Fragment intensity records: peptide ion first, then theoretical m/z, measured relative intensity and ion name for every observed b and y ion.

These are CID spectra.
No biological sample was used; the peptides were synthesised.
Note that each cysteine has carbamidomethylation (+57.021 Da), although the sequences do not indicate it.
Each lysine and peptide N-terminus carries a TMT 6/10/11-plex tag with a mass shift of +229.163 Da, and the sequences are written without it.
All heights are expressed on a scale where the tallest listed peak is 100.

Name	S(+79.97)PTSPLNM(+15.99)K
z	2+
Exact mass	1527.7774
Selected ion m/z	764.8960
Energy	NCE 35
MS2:
moz=376.276; i=6; ann=y1 / moz=397.169; i=66; ann=b1 / moz=523.311; i=5; ann=y2 / moz=566.815; i=4; ann=y8++ /
moz=595.269; i=1; ann=b3 / moz=637.354; i=8; ann=y3 / moz=682.301; i=2; ann=b4 / moz=750.438; i=4; ann=y4 /
moz=779.354; i=1; ann=b5 / moz=847.491; i=54; ann=y5 / moz=892.438; i=4; ann=b6 / moz=934.523; i=17; ann=y6 /
moz=1006.481; i=4; ann=b7 / moz=1132.623; i=100; ann=y8 / moz=1153.516; i=3; ann=b8

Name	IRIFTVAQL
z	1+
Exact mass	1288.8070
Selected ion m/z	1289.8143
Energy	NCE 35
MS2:
moz=499.355; i=11; ann=b2 / moz=612.439; i=2; ann=b3 / moz=759.508; i=7; ann=b4 / moz=860.556; i=6; ann=b5 /
moz=947.567; i=7; ann=y8 / moz=959.624; i=13; ann=b6 / moz=1030.661; i=43; ann=b7 / moz=1158.720; i=100; ann=b8

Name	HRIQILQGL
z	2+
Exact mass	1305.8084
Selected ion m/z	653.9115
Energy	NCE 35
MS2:
moz=317.182; i=3; ann=y3 / moz=367.229; i=3; ann=b1 / moz=382.740; i=10; ann=b4++ / moz=439.282; i=14; ann=b5++ /
moz=495.824; i=28; ann=b6++ / moz=523.330; i=8; ann=b2 / moz=543.350; i=2; ann=y5 / moz=559.853; i=100; ann=b7++ /
moz=588.364; i=99; ann=b8++ / moz=636.414; i=10; ann=b3 / moz=764.473; i=5; ann=b4 / moz=877.557; i=9; ann=b5 /
moz=940.594; i=6; ann=y8 / moz=990.641; i=17; ann=b6 / moz=1118.700; i=3; ann=b7